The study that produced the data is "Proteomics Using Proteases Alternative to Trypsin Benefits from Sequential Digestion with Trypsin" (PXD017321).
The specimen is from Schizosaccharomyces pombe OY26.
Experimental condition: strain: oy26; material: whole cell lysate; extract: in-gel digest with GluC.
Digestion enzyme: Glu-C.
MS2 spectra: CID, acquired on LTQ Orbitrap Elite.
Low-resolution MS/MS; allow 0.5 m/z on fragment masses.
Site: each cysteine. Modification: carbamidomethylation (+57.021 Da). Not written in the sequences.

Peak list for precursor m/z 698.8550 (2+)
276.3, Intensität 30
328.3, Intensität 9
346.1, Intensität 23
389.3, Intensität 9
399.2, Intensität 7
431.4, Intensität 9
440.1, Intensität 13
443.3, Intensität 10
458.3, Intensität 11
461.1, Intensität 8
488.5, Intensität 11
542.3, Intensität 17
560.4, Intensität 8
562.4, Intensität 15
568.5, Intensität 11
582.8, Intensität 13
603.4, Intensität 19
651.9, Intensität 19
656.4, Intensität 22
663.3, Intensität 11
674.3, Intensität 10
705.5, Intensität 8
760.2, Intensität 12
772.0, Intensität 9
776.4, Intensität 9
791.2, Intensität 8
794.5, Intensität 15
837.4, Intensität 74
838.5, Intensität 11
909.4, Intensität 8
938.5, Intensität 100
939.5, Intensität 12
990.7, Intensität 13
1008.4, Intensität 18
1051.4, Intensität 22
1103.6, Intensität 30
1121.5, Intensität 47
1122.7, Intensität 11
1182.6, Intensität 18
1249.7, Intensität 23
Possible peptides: {"VDMLTYADVLKE": "firm"}
Modified residues: none
Formula: C62H101N13O21S
Error: -0.1 ppm
Explained intensity: 76%
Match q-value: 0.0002
Protein match: Probable sulfite reductase [NADPH] flavoprotein component (SPCC584.01c, Q09878)
Observed mass: 1395.695 Da
Peak annotations:
938.5 y8
837.4 y7
1121.5 b10
276.3 y2
1103.6 b10-H2O
346.1 b3
1249.7 b11
656.4 y6-H2O
1051.4 y9
603.4 y5
1008.4 b9
1182.6 y10
542.3 b5-H2O
794.5 b7
939.5 y8 13C
1122.7 b10 13C
838.5 y7 13C
488.5 y4
674.3 y6
776.4 b7-H2O
328.3 b3-H2O
389.3 y3
560.4 b5
909.4 b8